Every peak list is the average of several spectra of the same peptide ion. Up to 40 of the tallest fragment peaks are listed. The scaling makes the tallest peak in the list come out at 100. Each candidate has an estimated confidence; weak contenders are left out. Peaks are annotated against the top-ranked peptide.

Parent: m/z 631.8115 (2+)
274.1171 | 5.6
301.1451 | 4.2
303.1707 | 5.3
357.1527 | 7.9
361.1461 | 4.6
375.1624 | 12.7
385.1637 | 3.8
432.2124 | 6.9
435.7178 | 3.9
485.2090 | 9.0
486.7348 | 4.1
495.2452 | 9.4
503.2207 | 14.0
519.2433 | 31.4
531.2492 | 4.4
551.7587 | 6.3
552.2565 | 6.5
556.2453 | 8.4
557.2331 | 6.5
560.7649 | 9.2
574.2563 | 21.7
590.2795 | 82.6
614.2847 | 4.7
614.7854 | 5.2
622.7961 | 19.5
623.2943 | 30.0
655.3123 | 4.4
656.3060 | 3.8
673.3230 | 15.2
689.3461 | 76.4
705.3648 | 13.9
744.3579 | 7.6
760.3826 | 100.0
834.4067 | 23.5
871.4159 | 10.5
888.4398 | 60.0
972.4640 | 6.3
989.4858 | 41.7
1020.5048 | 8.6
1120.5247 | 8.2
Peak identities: y(2) (303.1707) | y(3) (432.2124) | y(4) (519.2433) | y(5) (590.2795) | y(6) (689.3461) | y(7) (760.3826) | y(8) (888.4398) | y(9) (989.4858) | y(9) 2+ (495.2452) | y(10) (1120.5247) | y(10) 2+ (560.7649) | b(3) (274.1171) | b(4) (375.1624) | b(5) (503.2207) | b(6) (574.2563) | b(7) (673.3230) | b(8) (744.3579) | y(8)-NH3 (871.4159) | y(8)-H2O 2+ (435.7178) | y(9)-NH3 (972.4640) | y(9)-NH3 2+ (486.7348) | y(10)-H2O 2+ (551.7587) | y(10)-NH3 2+ (552.2565) | b(4)-H2O (357.1527) | b(5)-H2O (485.2090) | b(6)-H2O (556.2453) | b(6)-NH3 (557.2331) | b(7)-H2O (655.3123) | precursor-H2O 2+ (622.7961) | int TQA (301.1451) | int MTQ (361.1461) | b(7)-H2O isotope (656.3060)
Candidate: AAMTQAVASEQR - secure, 99%
Molecular formula: C50H87N17O19S; Intensity explained: 87%; Stretches of unproven order: Q11-R12

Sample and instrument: Sample source (organism): Zea mays. The peptide ions were fragmented by CID.